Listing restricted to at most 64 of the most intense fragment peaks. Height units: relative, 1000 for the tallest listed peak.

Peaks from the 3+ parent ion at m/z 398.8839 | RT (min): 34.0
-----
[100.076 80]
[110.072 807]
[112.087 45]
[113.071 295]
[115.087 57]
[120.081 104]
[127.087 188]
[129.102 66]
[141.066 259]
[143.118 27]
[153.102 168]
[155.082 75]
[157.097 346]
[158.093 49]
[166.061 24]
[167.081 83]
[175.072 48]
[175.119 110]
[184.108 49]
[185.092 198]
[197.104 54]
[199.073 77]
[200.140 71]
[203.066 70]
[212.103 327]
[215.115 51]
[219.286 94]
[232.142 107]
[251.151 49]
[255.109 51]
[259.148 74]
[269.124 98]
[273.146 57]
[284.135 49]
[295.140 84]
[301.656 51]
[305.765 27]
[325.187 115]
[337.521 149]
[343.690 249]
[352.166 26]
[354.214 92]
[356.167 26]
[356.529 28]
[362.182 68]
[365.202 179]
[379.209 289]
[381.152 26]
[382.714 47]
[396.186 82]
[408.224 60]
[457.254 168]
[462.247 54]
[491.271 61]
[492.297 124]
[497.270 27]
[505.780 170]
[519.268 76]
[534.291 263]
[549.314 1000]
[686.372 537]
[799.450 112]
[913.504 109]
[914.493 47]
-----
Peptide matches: {"[+26.0157]-TGPNLHGLFGR": "strong, 85%"}
Modified residues: an acetaldehyde adduct on the N-terminus
Precursor error: -0.6 ppm
Backbone bonds with an ion: 10 of 10
Neutral mass: 1193.630 Da
What each peak is:
  100.076 a1+
  110.072 H immonium
  112.087 R-NH3 immonium
  120.081 F immonium
  127.087 internal GP-CO
  155.082 internal GP
  157.097 a2+
  158.093 y1-NH3+
  167.081 b2-H2O+
  175.119 y1+
  184.108 internal PN-CO
  185.092 b2+
  212.103 internal PN
  215.115 y2-NH3+
  232.142 y2+
  251.151 internal LH
  269.124 internal GPN
  325.187 internal PNL
  337.521 y9+++
  343.690 y6++
  356.529 y10+++
  362.182 y3-NH3+
  379.209 y3+
  396.186 b4+
  457.254 y8++
  462.247 internal PNLH
  492.297 y4+
  497.270 y9-NH3++
  505.780 y9++
  519.268 internal PNLHG
  534.291 y10++
  549.314 y5+
  686.372 y6+
  913.504 y8+

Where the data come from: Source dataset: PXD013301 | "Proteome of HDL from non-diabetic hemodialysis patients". Taxon: Homo sapiens. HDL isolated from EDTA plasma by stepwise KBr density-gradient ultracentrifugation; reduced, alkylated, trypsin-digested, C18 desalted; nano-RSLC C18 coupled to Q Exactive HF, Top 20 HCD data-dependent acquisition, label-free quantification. Sample details: material: HDL from plasma; clinical group: healthy control (potential kidney donor). The peptides come from proteins digested with trypsin.